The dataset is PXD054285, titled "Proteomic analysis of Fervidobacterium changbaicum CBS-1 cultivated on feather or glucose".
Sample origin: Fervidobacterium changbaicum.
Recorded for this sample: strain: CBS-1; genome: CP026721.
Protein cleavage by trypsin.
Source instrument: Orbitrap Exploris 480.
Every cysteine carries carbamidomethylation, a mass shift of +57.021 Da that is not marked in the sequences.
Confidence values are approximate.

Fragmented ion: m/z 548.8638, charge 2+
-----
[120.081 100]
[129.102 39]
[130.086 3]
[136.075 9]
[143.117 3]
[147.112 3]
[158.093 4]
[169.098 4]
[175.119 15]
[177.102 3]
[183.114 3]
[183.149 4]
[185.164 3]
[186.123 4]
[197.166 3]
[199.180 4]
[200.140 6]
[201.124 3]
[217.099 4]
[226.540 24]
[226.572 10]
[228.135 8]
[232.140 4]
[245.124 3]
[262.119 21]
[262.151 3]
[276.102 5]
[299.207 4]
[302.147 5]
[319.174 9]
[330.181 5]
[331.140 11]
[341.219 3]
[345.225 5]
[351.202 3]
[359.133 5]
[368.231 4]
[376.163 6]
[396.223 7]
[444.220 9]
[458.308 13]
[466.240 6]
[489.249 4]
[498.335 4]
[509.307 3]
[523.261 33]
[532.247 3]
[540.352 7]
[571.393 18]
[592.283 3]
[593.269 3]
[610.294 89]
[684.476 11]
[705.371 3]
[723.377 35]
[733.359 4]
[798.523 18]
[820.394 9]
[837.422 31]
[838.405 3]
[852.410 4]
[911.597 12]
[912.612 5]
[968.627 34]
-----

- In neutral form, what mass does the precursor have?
  Take the m/z, subtract 1.00728, multiply what remains by 2, and you get 1095.713 Da.

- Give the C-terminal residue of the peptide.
  R, arginine.

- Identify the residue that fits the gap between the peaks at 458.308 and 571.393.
  The observed gap, 113.085, agrees with the residue mass of leucine or isoleucine (L/I), 113.084.

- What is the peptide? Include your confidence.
  KGLNLILIGR
Confidence: 0.99
Alternatives: none

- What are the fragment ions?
  175.119 y1; 232.140 y2; 345.225 y3; 458.308 y4; 571.393 y5; 684.476 y6; 798.523 y7; 911.597 y8; 968.627 y9; 186.123 b2; 299.207 b3; 158.093 y1-NH3; 169.098 b2-NH3; 396.223 b4-NH3; 509.307 b5-NH3; 540.352 prec-NH3++; 341.219 int(LNL)

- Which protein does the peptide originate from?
  SDR family NAD(P)-dependent oxidoreductase (CBS1_09935, A0ABX5QU83), residues 33 to 42.